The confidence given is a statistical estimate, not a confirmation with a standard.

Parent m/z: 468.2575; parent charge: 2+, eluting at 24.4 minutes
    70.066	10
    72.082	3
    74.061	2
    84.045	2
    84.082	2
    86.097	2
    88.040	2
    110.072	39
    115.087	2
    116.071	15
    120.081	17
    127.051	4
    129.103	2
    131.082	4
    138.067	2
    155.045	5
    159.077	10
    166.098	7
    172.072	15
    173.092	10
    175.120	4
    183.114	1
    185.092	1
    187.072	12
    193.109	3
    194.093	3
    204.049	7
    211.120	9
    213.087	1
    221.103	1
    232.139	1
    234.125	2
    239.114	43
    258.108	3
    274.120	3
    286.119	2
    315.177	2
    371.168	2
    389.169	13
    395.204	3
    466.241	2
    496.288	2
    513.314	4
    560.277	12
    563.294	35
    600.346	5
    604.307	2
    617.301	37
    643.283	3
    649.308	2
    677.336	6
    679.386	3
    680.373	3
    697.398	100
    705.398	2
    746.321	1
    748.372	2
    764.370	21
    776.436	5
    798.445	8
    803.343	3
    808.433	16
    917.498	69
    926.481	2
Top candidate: HTPSPIAGR - secure, 99%
Molecular formula: C40H66N14O12; Theoretical neutral mass: 934.4985 Da; Matched intensity: 38%; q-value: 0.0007; Protein match: Plexin-B3 (PLXNB3, Q9ULL4); Location: 374-382; Order taken from the database: P5-A7
Ion assignments:
m/z 175.120: y1
m/z 232.139: y2
m/z 513.314: y5
m/z 600.346: y6
m/z 697.398: y7
m/z 798.445: y8
m/z 239.114: b2
m/z 496.288: y5-NH3
m/z 679.386: y7-H2O
m/z 680.373: y7-NH3
m/z 221.103: b2-H2O
m/z 211.120: a2
m/z 70.066: immonium P
m/z 74.061: immonium T
m/z 86.097: immonium L/I
m/z 110.072: immonium H

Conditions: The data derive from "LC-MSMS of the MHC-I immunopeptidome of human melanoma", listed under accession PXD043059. The sample analysed here came from Homo sapiens. Conditions of this sample: extract: MHC class I immunoprecipitated peptides. Keep in mind that nobody digested this sample with a protease before measuring it. Data acquired on orbitrap.